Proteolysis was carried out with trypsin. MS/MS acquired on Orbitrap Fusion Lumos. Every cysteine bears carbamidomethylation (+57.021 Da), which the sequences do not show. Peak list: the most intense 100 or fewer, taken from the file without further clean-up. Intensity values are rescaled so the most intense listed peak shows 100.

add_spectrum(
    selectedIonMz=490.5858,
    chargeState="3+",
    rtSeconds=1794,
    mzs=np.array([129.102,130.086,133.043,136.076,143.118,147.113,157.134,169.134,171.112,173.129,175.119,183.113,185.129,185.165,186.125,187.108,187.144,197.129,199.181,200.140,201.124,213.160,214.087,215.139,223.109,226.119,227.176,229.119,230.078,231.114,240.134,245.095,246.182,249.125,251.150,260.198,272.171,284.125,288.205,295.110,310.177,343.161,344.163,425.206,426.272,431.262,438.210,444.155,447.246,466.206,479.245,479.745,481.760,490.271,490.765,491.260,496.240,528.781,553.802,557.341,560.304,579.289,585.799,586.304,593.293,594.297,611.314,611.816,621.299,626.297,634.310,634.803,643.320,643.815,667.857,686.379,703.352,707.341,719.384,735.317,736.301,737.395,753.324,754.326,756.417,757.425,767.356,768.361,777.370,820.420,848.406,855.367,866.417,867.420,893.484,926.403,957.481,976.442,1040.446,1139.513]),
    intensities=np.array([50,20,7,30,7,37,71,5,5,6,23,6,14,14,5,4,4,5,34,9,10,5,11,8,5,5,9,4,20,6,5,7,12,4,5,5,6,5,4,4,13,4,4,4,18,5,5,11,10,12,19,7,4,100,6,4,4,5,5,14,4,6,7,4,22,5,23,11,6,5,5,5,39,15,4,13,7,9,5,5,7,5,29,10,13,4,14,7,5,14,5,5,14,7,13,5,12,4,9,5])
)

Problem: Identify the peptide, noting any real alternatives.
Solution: {"ALDNVHLM[Oxidation]EANVK": "99%"}

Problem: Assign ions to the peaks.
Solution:
m/z 147.113: y1
m/z 246.182: y2
m/z 431.262: y4
m/z 560.304: y5
m/z 707.341: y6
m/z 820.420: y7
m/z 957.481: y8
m/z 479.245: y8(2+)
m/z 528.781: y9(2+)
m/z 585.799: y10(2+)
m/z 643.320: y11(2+)
m/z 185.129: b2
m/z 129.102: y1-18
m/z 130.086: y1-17
m/z 893.484: y8-64
m/z 447.246: y8-64(2+)
m/z 553.802: y10-64(2+)
m/z 611.314: y11-64(2+)
m/z 634.310: y11-18(2+)
m/z 634.803: y11-17(2+)
m/z 496.240: b5-17
m/z 157.134: a2
m/z 343.161: LDN internal
m/z 466.206: DNVH internal
m/z 479.745: y8(2+) iso1
m/z 586.304: y10(2+) iso1
m/z 611.816: y11-64(2+) iso1

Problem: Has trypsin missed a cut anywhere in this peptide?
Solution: None were missed.

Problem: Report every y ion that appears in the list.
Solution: y1, y2, y4, y5, y6, y7, y8, y9, y10 and y11.

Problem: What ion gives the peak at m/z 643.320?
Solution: The ion y11(2+) accounts for m/z 643.320: the last 11 residues (DNVHLMEANVK), charge 2+.